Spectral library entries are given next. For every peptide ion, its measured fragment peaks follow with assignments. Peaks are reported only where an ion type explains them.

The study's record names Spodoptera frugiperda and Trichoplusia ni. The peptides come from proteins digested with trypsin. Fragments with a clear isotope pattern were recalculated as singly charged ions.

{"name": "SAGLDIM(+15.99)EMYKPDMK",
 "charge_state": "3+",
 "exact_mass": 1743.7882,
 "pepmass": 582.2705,
 "peak_list": {"1188.5076": [125, "y9"],"1124.5082": [146, "y9-CH4SO"],"1041.4744": [127, "y8"],"490.2325": [357, "y4"],"286.1398": [248, "GLD internal"],"278.1531": [417, "y2"],"216.0979": [211, "b3"],"159.0765": [425, "b2"],"147.1128": [546, "y1"],"136.0757": [283, "Imm-Y"],"131.0816": [999, "a2"],"130.0864": [313, "y1-NH3"],"129.1024": [477, "y1-H2O"]}}
Confidence in the match: 0.85
Also possible: SAGLDIMEM(+15.99)YKPDMK (prob. 0.15)

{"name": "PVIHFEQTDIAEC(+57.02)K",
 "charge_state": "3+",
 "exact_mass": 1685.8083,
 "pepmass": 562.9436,
 "peak_list": {"1067.5127": [255, "b9"],"1050.4987": [160, "b9-NH3"],"851.4412": [253, "b7"],"836.3818": [147, "y7"],"735.3353": [222, "y6"],"723.3832": [376, "b6"],"695.3870": [144, "a6"],"620.3069": [287, "y5"],"594.3403": [259, "b5"],"507.2226": [596, "y4"],"447.2721": [404, "b4"],"436.1850": [148, "y3"],"419.2752": [143, "a4"],"418.1712": [254, "y3-H2O"],"350.2183": [146, "VIH internal"],"307.1431": [999, "y2"],"285.1343": [191, "HF internal"],"251.1501": [236, "IH internal"],"197.1285": [312, "b2"],"169.1335": [615, "a2"],"147.1128": [326, "y1"],"133.0431": [331, "Imm-C(cam)"],"130.0864": [205, "y1-NH3"],"129.1023": [396, "y1-H2O"],"120.0810": [912, "Imm-F"],"110.0716": [606, "Imm-H"]}}
Confidence in the match: 0.99

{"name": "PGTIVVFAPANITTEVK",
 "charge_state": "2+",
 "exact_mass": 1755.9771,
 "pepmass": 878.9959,
 "peak_list": {"1289.7133": [353, "y12"],"1190.6403": [439, "y11"],"1043.5728": [294, "y10"],"972.5375": [771, "y9"],"577.3214": [215, "y5"],"468.2821": [518, "b5"],"450.2731": [237, "b5-H2O"],"440.2886": [252, "a5"],"369.2135": [760, "b4"],"351.2031": [493, "b4-H2O"],"341.2192": [586, "a4"],"283.1400": [263, "PAN internal"],"256.1293": [999, "b3"],"238.1187": [561, "b3-H2O"],"228.1344": [245, "a3"],"155.0816": [276, "b2"],"147.1129": [396, "y1"],"130.0865": [217, "y1-NH3"],"129.1025": [340, "y1-H2O"],"120.0811": [588, "Imm-F"]}}
Confidence in the match: 0.99

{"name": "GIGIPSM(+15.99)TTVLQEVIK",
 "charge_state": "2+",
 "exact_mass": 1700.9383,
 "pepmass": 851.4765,
 "peak_list": {"1361.7397": [319, "y12"],"1297.7362": [702, "y12-CH4SO"],"1200.6810": [95, "y11-CH4SO"],"1030.6166": [195, "y9"],"929.5673": [138, "y8"],"828.5181": [119, "y7"],"729.4547": [234, "y6"],"681.3655": [114, "y12++"],"616.3685": [120, "y5"],"341.2147": [102, "b4"],"332.1264": [71, "PSM(+15.99) internal"],"314.1166": [63, "PSM(+15.99)-H2O internal"],"313.2229": [436, "a4"],"260.1968": [135, "y2"],"258.1077": [64, "QE internal"],"228.1342": [999, "b3"],"201.1231": [78, "TV internal"],"185.0916": [93, "PS internal"],"171.1126": [352, "b2"],"157.0971": [77, "PS-CO internal"],"147.1127": [231, "y1"],"143.1179": [880, "a2"],"130.0862": [125, "y1-NH3"],"129.1023": [222, "y1-H2O"]}}
Confidence in the match: 0.95

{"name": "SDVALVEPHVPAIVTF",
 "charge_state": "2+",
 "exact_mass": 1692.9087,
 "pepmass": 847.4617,
 "peak_list": {"1328.7219": [217, "b13"],"1215.6353": [227, "b12"],"1047.5470": [378, "b10"],"1019.5490": [152, "a10"],"948.4762": [219, "b9"],"647.3774": [257, "y6"],"463.2296": [261, "VEPH internal"],"381.2496": [162, "VPAI internal"],"373.1725": [598, "b4"],"334.1873": [362, "PHV internal"],"302.1345": [841, "b3"],"284.1967": [137, "VAL internal"],"282.1813": [206, "PAI internal"],"267.1340": [999, "y2"],"249.1234": [139, "y2-H2O"],"237.1347": [126, "HV internal"],"235.1191": [619, "PH internal"],"203.0661": [196, "b2"],"201.1233": [374, "VT internal"],"185.1285": [136, "AL internal"],"173.1288": [223, "VT-CO internal"],"169.0971": [114, "PA internal"],"166.0863": [491, "y1"],"120.0810": [231, "Imm-F"]}}
Confidence in the match: 0.99